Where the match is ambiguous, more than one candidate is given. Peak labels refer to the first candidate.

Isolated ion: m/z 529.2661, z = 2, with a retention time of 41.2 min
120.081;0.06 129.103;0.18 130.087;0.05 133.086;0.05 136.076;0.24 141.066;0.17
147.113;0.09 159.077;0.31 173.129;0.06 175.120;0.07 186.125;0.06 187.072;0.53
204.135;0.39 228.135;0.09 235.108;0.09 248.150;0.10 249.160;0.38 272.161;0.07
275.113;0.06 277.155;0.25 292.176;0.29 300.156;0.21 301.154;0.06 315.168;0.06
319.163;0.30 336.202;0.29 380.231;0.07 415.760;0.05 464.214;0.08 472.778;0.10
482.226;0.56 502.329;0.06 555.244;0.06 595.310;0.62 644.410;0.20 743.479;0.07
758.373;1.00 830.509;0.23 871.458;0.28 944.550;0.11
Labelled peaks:
| m/z | ion |
|---|---|
| 147.113 | y_1 +K |
| 204.135 | y_2 +G |
| 319.163 | y_3 +D |
| 482.226 | y_4 +Y |
| 595.310 | y_5 +I |
| 758.373 | y_6 +Y |
| 871.458 | y_7 +I |
| 187.072 | b_2 +GQ[+0.9840] |
| 300.156 | b_3 +I |
| 129.103 | y_1-H2O |
| 130.087 | y_1-NH3 |
| 186.125 | y_2-H2O |
| 301.154 | y_3-H2O |
| 464.214 | y_4-H2O |
| 159.077 | a_2 |
| 272.161 | a_3 |
| 249.160 | internal IY-CO |
| 277.155 | internal IY |
| 555.244 | internal YIYD |
| 136.076 | Y immonium |
Proposed peptide: GQ[+0.9840]IYIYDGK [confident, 99%]
Modifications: deamidation on Q2 | Intensity explained: 72% | Bond coverage: 7 of 8 | From protein: WD repeat-containing protein 1 (WDR1, O75083) | Residues: 211-219 | Observed mass: 1056.518 Da | Stretches of unproven order: G1-Q2

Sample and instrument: Source organism: Homo sapiens. For these spectra the fragmentation method was HCD.